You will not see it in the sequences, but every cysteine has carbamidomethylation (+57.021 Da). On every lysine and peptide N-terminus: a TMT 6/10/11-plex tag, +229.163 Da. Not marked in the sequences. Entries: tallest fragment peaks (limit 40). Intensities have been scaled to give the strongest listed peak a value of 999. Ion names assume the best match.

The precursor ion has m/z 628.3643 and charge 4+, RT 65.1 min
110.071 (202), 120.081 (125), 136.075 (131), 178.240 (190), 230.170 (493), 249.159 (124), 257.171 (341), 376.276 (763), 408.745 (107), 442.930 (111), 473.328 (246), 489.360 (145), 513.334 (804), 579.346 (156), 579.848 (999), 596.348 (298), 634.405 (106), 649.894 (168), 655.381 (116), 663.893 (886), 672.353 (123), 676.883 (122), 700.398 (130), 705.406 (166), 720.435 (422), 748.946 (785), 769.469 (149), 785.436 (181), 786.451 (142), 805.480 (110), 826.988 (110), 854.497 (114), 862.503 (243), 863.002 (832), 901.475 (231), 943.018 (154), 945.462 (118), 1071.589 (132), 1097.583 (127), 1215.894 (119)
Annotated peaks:
- immonium H, 110.071
- intact tag, 230.170
- y2(2+), 257.171
- y1, 376.276
- y2, 513.334
- b6(2+), 579.848
- b8-17(2+), 655.381
- b8(2+), 663.893
- y10(2+), 676.883
- b9(2+), 720.435
- b10(2+), 748.946
- y4, 786.451
- b11(2+), 805.480
- b12(2+), 863.002
- y5, 901.475
- b13(2+), 943.018
- y7, 1071.589
Proposed peptide: QVKETNPALGIDCLHK (99%)
PTMs: only the fixed ones | Chemical formula: C102[13C]12H191N26[15N]3O31S | Calculated monoisotopic mass: 2509.4295 Da | Matched intensity: 68% | Bond coverage: 9 of 15 | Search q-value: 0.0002

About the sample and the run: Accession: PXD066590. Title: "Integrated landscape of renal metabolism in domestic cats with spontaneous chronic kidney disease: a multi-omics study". The analysed material came from Felis catus. The sample: material: kidney medulla. Proteins were proteolysed with trypsin. The experiment used Orbitrap Fusion Lumos as its mass spectrometer.